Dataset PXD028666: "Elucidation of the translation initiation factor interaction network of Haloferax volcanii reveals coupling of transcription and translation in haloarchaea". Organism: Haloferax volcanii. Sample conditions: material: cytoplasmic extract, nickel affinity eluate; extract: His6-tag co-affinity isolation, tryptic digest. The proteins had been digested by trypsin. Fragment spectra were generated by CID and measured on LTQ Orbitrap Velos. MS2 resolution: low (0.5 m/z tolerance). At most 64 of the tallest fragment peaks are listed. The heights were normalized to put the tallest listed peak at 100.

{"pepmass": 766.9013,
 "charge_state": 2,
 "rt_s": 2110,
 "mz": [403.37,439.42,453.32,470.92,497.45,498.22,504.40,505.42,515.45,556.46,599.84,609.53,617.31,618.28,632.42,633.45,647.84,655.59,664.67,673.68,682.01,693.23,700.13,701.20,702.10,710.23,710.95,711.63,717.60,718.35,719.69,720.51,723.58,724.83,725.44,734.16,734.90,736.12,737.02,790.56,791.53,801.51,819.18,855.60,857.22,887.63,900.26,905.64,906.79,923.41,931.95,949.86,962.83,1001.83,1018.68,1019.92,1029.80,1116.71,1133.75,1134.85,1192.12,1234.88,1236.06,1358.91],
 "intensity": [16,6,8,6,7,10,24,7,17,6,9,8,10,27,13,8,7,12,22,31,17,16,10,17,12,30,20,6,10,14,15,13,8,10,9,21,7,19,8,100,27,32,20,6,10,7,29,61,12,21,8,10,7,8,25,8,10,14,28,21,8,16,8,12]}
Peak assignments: 403.37 (y3); 504.40 (y4); 632.42 (y5); 790.56 (y7); 905.64 (y8); 453.32 (y8^2+); 1018.68 (y9); 1133.75 (y10); 1234.88 (y11); 682.01 (y12^2+); 515.45 (b5); 1029.80 (b10); 1358.91 (b13); 887.63 (y8-18); 1116.71 (y10-17); 497.45 (b5-18); 725.44 (b7-18); 505.42 (y4 13C); 791.53 (y7 13C); 906.79 (y8 13C); 1134.85 (y10 13C); 1236.06 (y11 13C)
Peptide call: IGQTDLDGTKTVER (99%)
Chemical formula: C63H109N19O25 | Calculated mass: 1531.7842 Da | Mass error: +2.5 ppm | Matched intensity: 45% | Backbone bonds with an ion: 10 of 13 | Source protein: Small ribosomal subunit protein uS13 (rps13, A0A8T5CY04) | Position in protein: 23-36 | Measured neutral mass: 1531.788 Da | Order taken from the database: I1-G2, G8-T9, V12-E13